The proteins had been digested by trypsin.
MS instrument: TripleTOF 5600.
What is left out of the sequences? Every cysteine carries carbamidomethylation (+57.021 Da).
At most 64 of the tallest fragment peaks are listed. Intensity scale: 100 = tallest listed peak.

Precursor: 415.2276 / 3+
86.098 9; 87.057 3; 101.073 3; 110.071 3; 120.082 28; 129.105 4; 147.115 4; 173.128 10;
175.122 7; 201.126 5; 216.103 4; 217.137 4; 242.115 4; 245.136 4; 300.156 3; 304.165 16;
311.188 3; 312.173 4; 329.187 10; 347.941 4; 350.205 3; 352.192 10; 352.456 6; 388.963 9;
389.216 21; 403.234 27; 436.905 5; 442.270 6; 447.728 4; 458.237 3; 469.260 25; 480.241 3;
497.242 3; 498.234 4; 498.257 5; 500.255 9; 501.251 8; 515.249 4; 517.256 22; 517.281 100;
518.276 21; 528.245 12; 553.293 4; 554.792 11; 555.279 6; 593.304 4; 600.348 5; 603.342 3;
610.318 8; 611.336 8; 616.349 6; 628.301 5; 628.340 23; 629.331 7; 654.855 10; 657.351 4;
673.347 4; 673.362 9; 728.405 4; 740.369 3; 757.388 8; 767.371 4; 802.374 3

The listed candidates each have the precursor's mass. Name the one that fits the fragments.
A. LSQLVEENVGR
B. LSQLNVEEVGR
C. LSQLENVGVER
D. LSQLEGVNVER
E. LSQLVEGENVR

Final answer: D, LSQLEGVNVER. b and y ion matches: 4 for A, 4 for B, 7 for C, 10 for D and 5 for E.

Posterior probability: 99%
Ions assigned: 175.12 [y1], 304.17 [y2], 403.23 [y3], 517.28 [y4], 616.35 [y5], 673.36 [y6], 201.13 [b2], 329.19 [b3], 442.27 [b4], 628.34 [b6], 500.26 [y4-NH3], 610.32 [b6-H2O], 173.13 [a2], 216.10 [SQ internal], 86.10 [immonium L/I], 87.06 [immonium N], 101.07 [immonium Q]